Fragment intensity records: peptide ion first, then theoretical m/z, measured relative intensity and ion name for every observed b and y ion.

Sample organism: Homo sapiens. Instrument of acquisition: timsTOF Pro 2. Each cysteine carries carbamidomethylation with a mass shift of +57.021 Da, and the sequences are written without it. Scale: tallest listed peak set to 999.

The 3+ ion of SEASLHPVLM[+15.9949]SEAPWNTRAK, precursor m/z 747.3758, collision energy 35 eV
375.1510   781 [b4]
436.7405   725 [y7(2+)]
472.2591   698 [y8(2+)]
475.2987   474 [y4]
536.7803   854 [y9(2+)]
541.2710   664 [b10(2+)]
580.2964   229 [y10(2+)]
589.3416   452 [y5]
625.2940   787 [b6]
684.8268   999 [b13(2+)]
775.4210   536 [y6]
808.4167   508 [y14(2+)]
872.4737   246 [y7]
876.9462   290 [y15(2+)]
933.4882   569 [y16(2+)]
934.4993   698 [b9]
943.5108   508 [y8]
1012.5228   246 [y18(2+)]
1081.5347   380 [b10]
1159.5854   569 [y10]
1168.5667   514 [b11]
1368.6464   374 [b13]

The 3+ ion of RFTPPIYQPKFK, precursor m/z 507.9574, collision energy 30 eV
251.6423   546 [b4(2+)]
294.1812   143 [y2]
304.1768   344 [b2]
405.2245   999 [b3]
502.2716   155 [b8(2+)]
502.2773   348 [b4]
519.3289   756 [y4]
559.3239   458 [y9(2+)]
599.3300   285 [b5]
647.3875   239 [y5]
712.4141   592 [b6]
810.4509   588 [y6]
875.4774   378 [b7]
923.5349   118 [y7]
1003.5359   487 [b8]
1020.5877   180 [y8]
1117.6405   252 [y9]

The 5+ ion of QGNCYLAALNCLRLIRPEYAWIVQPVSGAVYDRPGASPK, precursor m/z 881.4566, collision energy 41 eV
244.1656   790 [y2]
300.1302   607 [b3]
356.7086   731 [y7(2+)]
609.3173   790 [y12(2+)]
652.8333   536 [y13(2+)]
702.3675   692 [y14(2+)]
736.3083   555 [b6]
750.8939   699 [y15(2+)]
827.4370   444 [y8]
880.9504   764 [b15(2+)]
959.0009   438 [b16(2+)]
990.5003   274 [y9]
1049.5576   124 [y20(2+)]
1072.0486   718 [b18(2+)]
1160.6058   581 [y11]
1189.0989   999 [b20(2+)]
1304.6593   529 [y13]